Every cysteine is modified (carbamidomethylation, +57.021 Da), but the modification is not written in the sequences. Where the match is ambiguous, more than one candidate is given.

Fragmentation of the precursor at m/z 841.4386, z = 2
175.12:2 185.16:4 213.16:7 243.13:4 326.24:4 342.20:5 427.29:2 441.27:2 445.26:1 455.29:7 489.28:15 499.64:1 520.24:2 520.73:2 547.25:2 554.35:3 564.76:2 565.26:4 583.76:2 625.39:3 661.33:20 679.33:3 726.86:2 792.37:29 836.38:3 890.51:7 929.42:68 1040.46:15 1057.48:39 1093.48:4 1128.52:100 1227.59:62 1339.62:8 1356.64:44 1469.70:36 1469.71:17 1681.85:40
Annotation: 175.12 is y1 +R, 489.28 is y4 +NTV, 661.33 is y6 +GD, 792.37 is y7 +M, 929.42 is y8 +H, 1057.48 is y9 +Q, 1128.52 is y10 +A, 564.76 is y10^2, 1227.59 is y11 +V, 1356.64 is y12 +E, 1469.71 is y13 +L, 213.16 is b2 +LV, 326.24 is b3 +L, 455.29 is b4 +E, 554.35 is b5 +V, 625.39 is b6 +A, 890.51 is b8 +QH, 1040.46 is y9-NH3, 520.24 is y9-H2O^2, 520.73 is y9-NH3^2, 185.16 is a2, 427.29 is a4, 243.13 is int(LE), 342.20 is int(VLE), 441.27 is int(VLEV)
Peptide: LVLEVAQHMGDNTVR [99%]
Formula: C71H120N22O23S
Intensity explained: 81%
Bond coverage: 10 of 14
Taxon: Chlamydomonas reinhardtii
Residues the ladder does not order: L1-V2, G10-D11, N12-V14

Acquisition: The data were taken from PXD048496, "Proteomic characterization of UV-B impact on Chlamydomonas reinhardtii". Species: Chlamydomonas reinhardtii. Conditions of this sample: material: cells, membrane-enriched pellet; treatment: control (UV-B blocked); time: 16 h; medium: High Salt Medium. Proteolytic enzyme: trypsin. Data were collected on Q Exactive HF.